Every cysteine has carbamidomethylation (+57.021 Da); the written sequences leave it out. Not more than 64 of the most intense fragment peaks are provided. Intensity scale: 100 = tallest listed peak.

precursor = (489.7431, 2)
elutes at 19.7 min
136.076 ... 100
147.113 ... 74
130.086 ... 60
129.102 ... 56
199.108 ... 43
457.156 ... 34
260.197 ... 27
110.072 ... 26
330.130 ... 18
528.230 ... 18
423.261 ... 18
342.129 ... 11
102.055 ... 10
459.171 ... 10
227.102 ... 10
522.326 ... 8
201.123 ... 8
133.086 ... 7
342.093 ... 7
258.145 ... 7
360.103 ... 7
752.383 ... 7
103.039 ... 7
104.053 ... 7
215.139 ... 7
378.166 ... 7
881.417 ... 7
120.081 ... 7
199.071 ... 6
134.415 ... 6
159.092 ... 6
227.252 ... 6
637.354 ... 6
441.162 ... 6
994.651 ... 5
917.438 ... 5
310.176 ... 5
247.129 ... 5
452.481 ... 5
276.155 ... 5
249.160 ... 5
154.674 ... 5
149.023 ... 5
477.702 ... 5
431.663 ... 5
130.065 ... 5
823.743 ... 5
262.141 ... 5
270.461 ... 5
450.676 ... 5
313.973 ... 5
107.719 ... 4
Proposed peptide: PEDDVYLK [very strong]
Modifications: none; Calculated mass: 977.4706 Da; Error: +1.1 ppm; Source protein: Large ribosomal subunit protein uL1m (Mrpl1, Q99N96); Protein positions: 87-94; Species: Mus musculus; Measured neutral mass: 977.472 Da; Cleavage: one end was not made by the enzyme; Residues whose order the peaks leave open: none
Fragment ions: 102.06 imm. E, 129.10 y1-H2O, 130.09 y1-NH3, 136.08 imm. Y, 147.11 y1, 199.11 a2, 227.10 b2, 260.20 y2, 310.18 y5-H2O++, 330.13 int DDV, 342.09 int EDD-H2O, 342.13 b3, 360.10 int EDD, 378.17 int DVY, 423.26 y3, 457.16 b4, 459.17 int EDDV, 522.33 y4, 637.35 y5, 752.38 y6, 881.42 y7

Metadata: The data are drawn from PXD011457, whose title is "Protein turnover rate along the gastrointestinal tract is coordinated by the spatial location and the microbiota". Biological source: Mus musculus. Sample details: fraction: SAX fraction pH 3. Protease for the digest: trypsin. Peptide fragmentation: HCD.